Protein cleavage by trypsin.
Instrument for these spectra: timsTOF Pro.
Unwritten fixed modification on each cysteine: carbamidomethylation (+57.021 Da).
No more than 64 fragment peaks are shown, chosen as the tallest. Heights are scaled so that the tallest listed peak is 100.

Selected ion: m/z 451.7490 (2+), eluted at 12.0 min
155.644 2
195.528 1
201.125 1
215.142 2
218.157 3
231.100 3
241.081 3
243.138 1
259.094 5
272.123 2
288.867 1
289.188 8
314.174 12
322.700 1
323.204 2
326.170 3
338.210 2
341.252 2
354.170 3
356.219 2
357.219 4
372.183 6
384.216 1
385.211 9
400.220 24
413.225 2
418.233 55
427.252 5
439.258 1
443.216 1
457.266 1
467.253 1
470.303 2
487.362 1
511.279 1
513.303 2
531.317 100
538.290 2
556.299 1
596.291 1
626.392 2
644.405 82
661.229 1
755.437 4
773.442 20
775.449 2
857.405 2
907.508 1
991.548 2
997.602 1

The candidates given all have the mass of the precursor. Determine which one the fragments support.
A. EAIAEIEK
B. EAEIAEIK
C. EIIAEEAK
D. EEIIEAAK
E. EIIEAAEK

Option D.

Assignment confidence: 98%
Peak identities: {"201.125": "y2-NH3", "231.100": "a2", "241.081": "b2-H2O", "259.094": "b2", "289.188": "y3", "314.174": "IEA internal", "322.700": "y6++", "338.210": "EII-H2O internal", "354.170": "b3-H2O", "356.219": "EII internal", "372.183": "b3", "385.211": "IEAA internal", "400.220": "y4-H2O", "418.233": "y4", "467.253": "b4-H2O", "513.303": "y5-H2O", "531.317": "y5", "596.291": "b5-H2O", "626.392": "y6-H2O", "644.405": "y6", "755.437": "y7-H2O", "773.442": "y7"}